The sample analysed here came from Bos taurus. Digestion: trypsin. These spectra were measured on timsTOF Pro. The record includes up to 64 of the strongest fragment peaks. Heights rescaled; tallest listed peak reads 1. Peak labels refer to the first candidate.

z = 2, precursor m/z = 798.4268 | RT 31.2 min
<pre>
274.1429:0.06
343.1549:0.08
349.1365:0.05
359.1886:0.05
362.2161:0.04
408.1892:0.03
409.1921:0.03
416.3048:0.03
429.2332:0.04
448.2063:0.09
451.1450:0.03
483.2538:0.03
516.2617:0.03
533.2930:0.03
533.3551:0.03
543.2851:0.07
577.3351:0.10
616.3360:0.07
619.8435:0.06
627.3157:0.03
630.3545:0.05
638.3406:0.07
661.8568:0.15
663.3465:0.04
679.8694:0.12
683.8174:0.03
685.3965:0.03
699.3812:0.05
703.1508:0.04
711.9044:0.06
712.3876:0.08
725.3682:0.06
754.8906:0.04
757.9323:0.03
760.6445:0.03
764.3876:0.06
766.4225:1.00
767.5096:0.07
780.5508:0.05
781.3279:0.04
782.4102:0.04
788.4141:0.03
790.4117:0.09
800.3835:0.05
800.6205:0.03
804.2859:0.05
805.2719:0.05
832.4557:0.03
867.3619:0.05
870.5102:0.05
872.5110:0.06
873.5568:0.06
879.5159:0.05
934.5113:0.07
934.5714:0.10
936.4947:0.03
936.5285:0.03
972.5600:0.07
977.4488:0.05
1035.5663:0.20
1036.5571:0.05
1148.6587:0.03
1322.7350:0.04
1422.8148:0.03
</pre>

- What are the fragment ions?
  y9 = 1035.57, y12 2+ = 661.86, b5 = 448.21, b4-H2O = 343.15, b6-H2O = 543.29, y8 = 934.51, b3 = 274.14, b14 2+ = 725.37, y12 = 1322.74, y10 = 1148.66, y3 = 416.30, b9 = 832.46

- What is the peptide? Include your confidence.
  {"SSVSSLTGLM(ox)SNIRK": "99%"}

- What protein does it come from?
  BPI fold containing family A, member 2C (BSP30C, Q0PH99), residues 187 to 201.